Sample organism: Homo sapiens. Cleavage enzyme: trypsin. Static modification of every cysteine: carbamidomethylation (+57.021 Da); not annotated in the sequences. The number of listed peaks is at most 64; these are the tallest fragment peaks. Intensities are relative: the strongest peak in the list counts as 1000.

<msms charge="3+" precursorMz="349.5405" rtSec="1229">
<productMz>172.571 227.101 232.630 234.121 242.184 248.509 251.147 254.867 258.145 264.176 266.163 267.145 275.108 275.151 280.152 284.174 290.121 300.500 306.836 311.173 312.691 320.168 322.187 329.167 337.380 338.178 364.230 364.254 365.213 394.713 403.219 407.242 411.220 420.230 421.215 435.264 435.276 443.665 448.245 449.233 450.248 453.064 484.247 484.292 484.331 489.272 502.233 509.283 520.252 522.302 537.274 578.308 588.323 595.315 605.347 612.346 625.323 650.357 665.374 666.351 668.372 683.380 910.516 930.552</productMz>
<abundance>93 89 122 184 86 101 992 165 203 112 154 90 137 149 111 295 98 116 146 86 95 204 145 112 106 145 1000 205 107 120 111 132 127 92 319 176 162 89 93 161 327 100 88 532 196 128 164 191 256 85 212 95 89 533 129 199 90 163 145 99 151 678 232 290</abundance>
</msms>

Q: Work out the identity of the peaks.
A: y2 = 284.174 | y4 = 484.292 | y5 = 612.346 | y6 = 683.380 | b2 = 251.147 | b3 = 364.230 | b4 = 435.276 | b6 = 650.357 | y2-18 = 266.163 | y2-17 = 267.145 | y5-17 = 595.315 | y6-18 = 665.374 | y6-17 = 666.351 | int(HLA) = 322.187 | int(HLAQ) = 450.248

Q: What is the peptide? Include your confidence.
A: IHLAQSLHK
Assignment confidence: 99%

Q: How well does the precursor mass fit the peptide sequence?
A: Theoretical m/z = 349.5417, thus error = -3.4 ppm.

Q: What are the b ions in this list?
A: b2, b3, b4 and b6.

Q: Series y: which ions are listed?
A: y2, y4, y5 and y6.

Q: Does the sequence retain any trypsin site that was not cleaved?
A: It has none.